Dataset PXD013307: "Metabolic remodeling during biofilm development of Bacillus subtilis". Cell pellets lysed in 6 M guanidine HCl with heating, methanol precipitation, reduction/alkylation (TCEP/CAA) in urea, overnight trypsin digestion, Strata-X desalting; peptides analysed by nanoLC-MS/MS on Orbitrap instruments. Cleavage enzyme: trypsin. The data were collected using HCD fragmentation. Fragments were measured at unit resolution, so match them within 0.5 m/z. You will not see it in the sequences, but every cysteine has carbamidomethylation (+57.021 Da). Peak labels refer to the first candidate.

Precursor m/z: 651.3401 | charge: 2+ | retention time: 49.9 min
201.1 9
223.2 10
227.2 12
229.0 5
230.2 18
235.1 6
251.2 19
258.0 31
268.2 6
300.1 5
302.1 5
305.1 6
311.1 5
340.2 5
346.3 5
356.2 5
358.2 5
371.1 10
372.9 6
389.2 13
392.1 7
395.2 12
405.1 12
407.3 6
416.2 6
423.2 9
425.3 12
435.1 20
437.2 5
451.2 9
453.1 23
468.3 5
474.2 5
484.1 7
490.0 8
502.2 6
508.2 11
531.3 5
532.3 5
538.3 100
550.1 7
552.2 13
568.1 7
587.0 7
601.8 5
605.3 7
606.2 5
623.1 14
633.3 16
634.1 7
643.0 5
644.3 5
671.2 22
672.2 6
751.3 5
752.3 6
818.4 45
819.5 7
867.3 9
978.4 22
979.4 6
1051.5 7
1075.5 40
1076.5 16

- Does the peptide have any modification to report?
  No, there is none to report.

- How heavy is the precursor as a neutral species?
  A neutral mass of 1300.666 Da follows from (m/z − 1.00728) × 2.

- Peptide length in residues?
  Residues: 10.

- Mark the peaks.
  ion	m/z
b2	227.2
y3	395.2
b4	484.1
y4	508.2
y8²⁺	538.3
y5	671.2
y5 M+1	672.2
y6	818.4
y6 M+1	819.5
y7	978.4
y7 M+1	979.4
y8	1075.5
y8 M+1	1076.5

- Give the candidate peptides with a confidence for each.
  1. LLPCFYIYGR | 99%